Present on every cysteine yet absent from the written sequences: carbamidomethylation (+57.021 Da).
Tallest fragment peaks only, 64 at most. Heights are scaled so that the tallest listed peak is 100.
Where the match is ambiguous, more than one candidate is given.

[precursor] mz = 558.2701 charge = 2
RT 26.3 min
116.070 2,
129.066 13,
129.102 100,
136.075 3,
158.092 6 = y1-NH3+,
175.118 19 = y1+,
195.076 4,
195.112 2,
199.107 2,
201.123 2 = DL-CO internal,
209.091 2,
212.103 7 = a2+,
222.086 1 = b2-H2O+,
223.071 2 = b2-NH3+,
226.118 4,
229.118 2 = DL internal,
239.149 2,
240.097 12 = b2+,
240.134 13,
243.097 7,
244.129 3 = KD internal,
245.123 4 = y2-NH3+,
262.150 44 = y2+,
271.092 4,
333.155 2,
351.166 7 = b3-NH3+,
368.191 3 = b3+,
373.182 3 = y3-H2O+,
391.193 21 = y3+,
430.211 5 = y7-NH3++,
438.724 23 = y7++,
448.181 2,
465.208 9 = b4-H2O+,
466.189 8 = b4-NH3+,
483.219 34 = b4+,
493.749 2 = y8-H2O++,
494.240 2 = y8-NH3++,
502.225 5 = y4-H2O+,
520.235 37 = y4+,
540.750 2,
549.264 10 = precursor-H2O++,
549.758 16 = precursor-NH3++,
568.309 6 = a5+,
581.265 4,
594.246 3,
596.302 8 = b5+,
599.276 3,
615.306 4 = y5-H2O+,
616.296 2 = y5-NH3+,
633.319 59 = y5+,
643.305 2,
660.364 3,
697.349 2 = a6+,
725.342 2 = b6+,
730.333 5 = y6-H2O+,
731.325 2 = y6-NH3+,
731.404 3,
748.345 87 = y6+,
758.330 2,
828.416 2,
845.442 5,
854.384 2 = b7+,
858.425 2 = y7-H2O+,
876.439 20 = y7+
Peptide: [Gln->pyro-Glu]-QQKDLEESR (prob. 99%)
Modifications: cyclisation to pyroglutamate on the N-terminus
Monoisotopic mass: 1114.5255 Da
Error: +0.2 ppm
Matched intensity: 72%
Observed mass: 1114.526 Da

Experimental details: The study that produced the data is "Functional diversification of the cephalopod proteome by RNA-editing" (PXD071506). Organisms in this study: Homo sapiens and Doryteuthis pealeii. The protease used was trypsin. Acquisition: HCD on Orbitrap Exploris 480.